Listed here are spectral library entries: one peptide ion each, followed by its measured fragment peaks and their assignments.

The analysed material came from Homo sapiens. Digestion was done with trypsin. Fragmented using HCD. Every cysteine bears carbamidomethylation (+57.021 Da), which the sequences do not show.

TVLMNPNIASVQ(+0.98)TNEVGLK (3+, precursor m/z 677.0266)
101.072 : 0.16
102.056 : 0.12 <E immonium>
110.072 : 0.39
120.081 : 0.23
129.103 : 0.37 <y1-H2O>
130.087 : 0.27 <y1-NH3>
136.076 : 0.77
143.118 : 0.10
147.113 : 0.23 <y1>
159.113 : 0.13 <y3++>
169.134 : 0.10
173.129 : 1.00 <a2>
175.122 : 0.13
183.150 : 0.20
201.124 : 0.62 <b2>
211.144 : 0.15
212.103 : 0.34 <int(NP)>
223.156 : 0.11
251.121 : 0.17
251.150 : 0.13
314.208 : 0.16 <b3>
317.219 : 0.25 <y3>
325.187 : 0.13 <int(PNI)>
353.722 : 0.14
359.174 : 0.09 <int(LMN)>
363.188 : 0.10
416.287 : 0.17 <y4>
472.327 : 0.11
559.294 : 0.15 <b5>
659.379 : 0.13 <y6>
680.356 : 0.09
706.437 : 0.46
760.422 : 0.28 <y7>
770.388 : 0.15 <b7>
871.455 : 0.10 <y8-H2O>
889.466 : 0.37 <y8>
890.449 : 0.14
988.538 : 0.13 <y9>
1075.565 : 0.31 <y10>
1146.603 : 0.16 <y11>
Match probability: 0.99

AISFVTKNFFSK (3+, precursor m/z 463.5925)
120.081 : 0.20 <F immonium>
129.103 : 0.19 <y1-H2O>
130.087 : 0.07 <y1-NH3>
136.077 : 0.06
147.113 : 0.10 <y1>
157.134 : 1.00 <a2>
185.129 : 0.18 <b2>
201.125 : 0.07 <int(IS)>
207.113 : 0.65 <int(SF-CO)>
216.136 : 0.04 <y2-H2O>
219.151 : 0.05
230.152 : 0.05 <int(TK)>
234.146 : 0.15 <y2>
235.108 : 0.47 <int(SF)>
322.186 : 0.07
334.176 : 0.07 <int(SFV)>
359.030 : 0.07
360.029 : 0.13
361.027 : 0.07
381.217 : 0.06 <y3>
409.190 : 0.05 <int(NFF)>
430.089 : 0.10
436.239 : 0.14 <y7++>
444.712 : 0.05
453.712 : 0.09
454.974 : 0.11
465.954 : 0.09
481.825 : 0.04
485.773 : 0.16 <y8++>
528.289 : 0.06 <y4>
559.309 : 0.08 <y9++>
593.825 : 0.05
602.823 : 0.46 <y10++>
638.341 : 0.06
642.326 : 0.19 <y5>
659.371 : 0.05 <y11++>
770.424 : 0.17 <y6>
824.440 : 0.05
871.470 : 0.49 <y7>
970.539 : 0.25 <y8>
Match probability: 0.99

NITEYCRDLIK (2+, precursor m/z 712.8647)
101.072 : 0.08
102.055 : 0.10 <E immonium>
110.072 : 0.21
115.087 : 0.04
120.081 : 0.14
129.102 : 0.46 <y1-H2O>
130.086 : 0.26 <y1-NH3>
136.076 : 0.26 <Y immonium>
141.102 : 0.12
147.113 : 0.30 <y1>
155.118 : 0.20
158.093 : 0.06
173.129 : 0.08
175.119 : 0.17
183.113 : 0.18
200.139 : 1.00 <a2>
201.123 : 0.06
213.087 : 0.06 <int(TE-H2O)>
215.139 : 0.08 <int(IT)>
228.134 : 0.20 <b2>
231.097 : 0.05 <int(TE)>
235.144 : 0.05
240.134 : 0.07
260.197 : 0.07 <y2>
272.172 : 0.06
311.172 : 0.06 <b3-H2O>
329.183 : 0.05 <b3>
599.298 : 0.05 <y9++>
804.443 : 0.05 <y6>
806.405 : 0.06
825.319 : 0.09
938.400 : 0.07
967.505 : 0.12 <y7>
1052.453 : 0.14 <b8>
1069.496 : 0.06
1096.547 : 0.09 <y8>
1165.535 : 0.07 <b9>
1180.577 : 0.05 <y9-NH3>
1197.593 : 0.29 <y9>
1250.619 : 0.05
Match probability: 0.99